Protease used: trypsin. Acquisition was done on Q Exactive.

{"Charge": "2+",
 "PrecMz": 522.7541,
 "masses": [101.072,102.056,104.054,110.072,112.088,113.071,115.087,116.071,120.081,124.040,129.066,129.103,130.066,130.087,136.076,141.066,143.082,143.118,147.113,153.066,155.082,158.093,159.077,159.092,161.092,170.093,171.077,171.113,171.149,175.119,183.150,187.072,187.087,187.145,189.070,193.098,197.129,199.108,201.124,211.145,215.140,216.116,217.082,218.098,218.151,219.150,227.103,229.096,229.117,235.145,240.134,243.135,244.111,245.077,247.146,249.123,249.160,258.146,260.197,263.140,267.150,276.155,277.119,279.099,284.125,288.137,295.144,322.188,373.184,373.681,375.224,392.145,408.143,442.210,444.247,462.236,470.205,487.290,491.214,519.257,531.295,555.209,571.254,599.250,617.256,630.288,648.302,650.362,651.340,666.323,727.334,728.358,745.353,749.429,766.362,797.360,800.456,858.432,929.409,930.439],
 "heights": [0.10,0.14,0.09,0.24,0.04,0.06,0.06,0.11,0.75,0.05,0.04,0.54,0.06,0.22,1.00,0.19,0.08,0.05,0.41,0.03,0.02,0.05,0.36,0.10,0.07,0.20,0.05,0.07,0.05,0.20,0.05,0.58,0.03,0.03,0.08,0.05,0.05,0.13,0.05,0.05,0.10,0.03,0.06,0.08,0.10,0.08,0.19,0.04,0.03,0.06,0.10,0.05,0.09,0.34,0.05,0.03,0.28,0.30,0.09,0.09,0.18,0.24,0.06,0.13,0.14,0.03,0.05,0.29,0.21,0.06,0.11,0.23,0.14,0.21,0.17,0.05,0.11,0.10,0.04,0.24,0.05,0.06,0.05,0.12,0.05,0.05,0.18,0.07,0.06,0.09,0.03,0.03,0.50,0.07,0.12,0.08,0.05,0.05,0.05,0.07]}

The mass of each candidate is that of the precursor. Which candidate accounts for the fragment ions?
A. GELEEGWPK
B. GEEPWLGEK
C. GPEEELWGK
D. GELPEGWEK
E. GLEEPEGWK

D
Looking at matched b and y ions, we get 5 for A, 5 for B, 3 for C, 9 for D and 5 for E.

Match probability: 0.99
Fragment matches:
102.056 → E immonium
129.103 → y1-H2O
130.087 → y1-NH3
147.113 → y1
159.077 → a2
159.092 → W immonium
187.072 → b2
258.146 → y2-H2O
276.155 → y2
284.125 → internal PEG
373.184 → y6²⁺
462.236 → y3
470.205 → internal PEGW
519.257 → y4
599.250 → internal PEGWE
630.288 → y5-H2O
648.302 → y5
745.353 → y6
858.432 → y7